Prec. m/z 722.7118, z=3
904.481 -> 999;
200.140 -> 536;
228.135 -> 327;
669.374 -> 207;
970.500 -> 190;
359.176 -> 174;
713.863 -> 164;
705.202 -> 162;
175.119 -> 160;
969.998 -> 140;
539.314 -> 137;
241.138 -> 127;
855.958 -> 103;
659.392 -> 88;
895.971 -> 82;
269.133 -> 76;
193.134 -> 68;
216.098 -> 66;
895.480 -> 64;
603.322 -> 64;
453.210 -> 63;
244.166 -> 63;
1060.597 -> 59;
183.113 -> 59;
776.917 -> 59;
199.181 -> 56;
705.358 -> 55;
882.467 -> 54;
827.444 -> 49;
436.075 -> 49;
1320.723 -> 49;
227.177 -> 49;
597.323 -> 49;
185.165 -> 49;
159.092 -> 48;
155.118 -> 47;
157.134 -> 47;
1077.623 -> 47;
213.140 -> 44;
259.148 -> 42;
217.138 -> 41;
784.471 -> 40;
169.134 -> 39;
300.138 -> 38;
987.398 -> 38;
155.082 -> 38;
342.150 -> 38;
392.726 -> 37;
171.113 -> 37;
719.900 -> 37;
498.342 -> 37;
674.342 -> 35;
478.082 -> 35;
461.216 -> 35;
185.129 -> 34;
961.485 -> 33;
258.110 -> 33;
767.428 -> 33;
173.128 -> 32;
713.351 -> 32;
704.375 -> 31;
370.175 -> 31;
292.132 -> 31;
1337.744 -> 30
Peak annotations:
175.12 y1 +R
392.73 y6(2+)
1077.62 y9 +PPV
539.31 y9(2+)
1337.74 y11 +PY
669.37 y11(2+)
719.90 y12(2+) +T
776.92 y13(2+) +N
827.44 y14(2+) +T
855.96 y15(2+) +G
904.48 y16(2+) +P
603.32 y16(3+)
970.00 y17(2+) +M
228.14 b2 +NL
359.18 b3 +M
767.43 y6-17
1060.60 y9-17
1320.72 y11-17
895.48 y16-18(2+)
895.97 y16-17(2+)
961.49 y17-17(2+)
342.15 b3-17
200.14 a2
155.08 internal PG
216.10 internal TN
370.18 internal PGTN
970.50 y17(2+) isotope
What it could be:
1. NLMPGTNTPYPPVPENIRR (99%)
PTMs: none | Elemental formula: C95H152N28O28S | Precursor mass error: +3.9 ppm | Matched intensity: 65% | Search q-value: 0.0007 | Protein match: Uncharacterized protein (101744608, A0A8R1WJX9)

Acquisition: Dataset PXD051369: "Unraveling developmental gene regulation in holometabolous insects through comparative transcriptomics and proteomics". Sample origin: Bombyx mori. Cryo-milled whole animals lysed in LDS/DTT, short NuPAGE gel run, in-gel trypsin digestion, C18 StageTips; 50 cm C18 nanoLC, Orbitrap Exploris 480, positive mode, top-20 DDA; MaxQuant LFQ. The sample: material: whole animal; time: pupa, day 3 post-pupation; stage: pupa. Peptides were produced with trypsin as the protease. Instrument and fragmentation method: Orbitrap Exploris 480, HCD.